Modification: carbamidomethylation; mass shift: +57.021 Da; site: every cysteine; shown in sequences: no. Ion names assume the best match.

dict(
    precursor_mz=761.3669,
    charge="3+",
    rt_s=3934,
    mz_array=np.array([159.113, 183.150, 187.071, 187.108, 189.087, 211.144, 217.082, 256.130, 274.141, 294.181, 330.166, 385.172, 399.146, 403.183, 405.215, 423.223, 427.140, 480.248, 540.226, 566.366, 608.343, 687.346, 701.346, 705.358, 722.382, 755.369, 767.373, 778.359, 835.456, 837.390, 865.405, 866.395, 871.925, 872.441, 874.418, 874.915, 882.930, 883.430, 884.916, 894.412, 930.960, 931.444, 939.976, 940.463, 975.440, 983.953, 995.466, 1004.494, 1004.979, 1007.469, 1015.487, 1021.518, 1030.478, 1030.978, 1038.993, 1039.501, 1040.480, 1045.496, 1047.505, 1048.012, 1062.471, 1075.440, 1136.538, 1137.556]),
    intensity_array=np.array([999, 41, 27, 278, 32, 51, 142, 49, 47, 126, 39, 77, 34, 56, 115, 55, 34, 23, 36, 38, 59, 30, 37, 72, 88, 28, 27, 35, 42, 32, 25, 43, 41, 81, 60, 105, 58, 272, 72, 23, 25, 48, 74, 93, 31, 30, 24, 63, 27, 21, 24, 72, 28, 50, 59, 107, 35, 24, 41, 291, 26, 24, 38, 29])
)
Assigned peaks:
159.113  a2
183.150  internal LP-CO
187.108  b2
211.144  internal LP
256.130  b3-H2O
274.141  b3
294.181  y2
399.146  a4
405.215  y3-H2O
423.223  y3
427.140  b4
540.226  b5
608.343  y5
701.346  y11 2+
705.358  y6-NH3
722.382  y6
755.369  prec-H2O 3+
835.456  y7
866.395  b15 2+
871.925  y14 2+
1004.979  y16 2+
1039.501  y17-H2O 2+
Possible sequences:
1) SVSELPIMHQDWLNGKEFK + an aluminium ion in place of three protons (+23.958 Da) (site open): fairly high, 90%
Neutral mass: 2281.079 Da

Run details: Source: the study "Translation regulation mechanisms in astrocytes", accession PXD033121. Source organism: Mus musculus. The sample was digested using trypsin. Which instrument and fragmentation? Q Exactive HF and HCD.